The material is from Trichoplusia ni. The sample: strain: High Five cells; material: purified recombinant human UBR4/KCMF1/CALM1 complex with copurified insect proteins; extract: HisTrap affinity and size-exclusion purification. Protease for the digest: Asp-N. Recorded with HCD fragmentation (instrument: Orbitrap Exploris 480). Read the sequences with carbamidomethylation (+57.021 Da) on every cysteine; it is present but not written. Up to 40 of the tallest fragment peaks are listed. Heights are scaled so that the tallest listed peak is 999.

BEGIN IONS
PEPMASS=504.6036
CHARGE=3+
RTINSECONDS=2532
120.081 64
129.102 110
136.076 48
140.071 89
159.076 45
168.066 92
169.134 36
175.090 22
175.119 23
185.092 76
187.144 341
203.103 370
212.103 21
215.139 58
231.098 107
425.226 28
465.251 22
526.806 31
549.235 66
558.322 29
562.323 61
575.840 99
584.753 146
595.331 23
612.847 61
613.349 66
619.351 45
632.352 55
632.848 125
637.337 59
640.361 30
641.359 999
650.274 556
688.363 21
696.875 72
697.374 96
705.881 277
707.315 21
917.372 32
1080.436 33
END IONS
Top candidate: TEGTATIRTRKFM (confidence 99%)
PTMs: none
Monoisotopic mass: 1510.7926 Da
Error: -2.4 ppm
Share of listed intensity explained: 63%
Backbone bonds with an ion: 6 of 12
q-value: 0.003
Protein: 40S ribosomal protein S24 (LOC113494829, A0A7E5VLP1)
Observed mass: 1510.789 Da
Peptide ends: one end was not made by the enzyme
Residues the ladder does not order: T6-R10, K11-M13
What each peak is:
- F immonium, 120.081
- int(GT), 159.076
- int(TI-CO), 187.144
- a2, 203.103
- int(TI), 215.139
- b2, 231.098
- y3, 425.226
- y8++, 526.806
- y9++, 562.323
- y10++, 612.847
- y10++ isotope, 613.349
- y11-H2O++, 632.352
- y11-NH3++, 632.848
- y11++, 641.359
- y12-H2O++, 696.875
- y12-NH3++, 697.374
- y12++, 705.881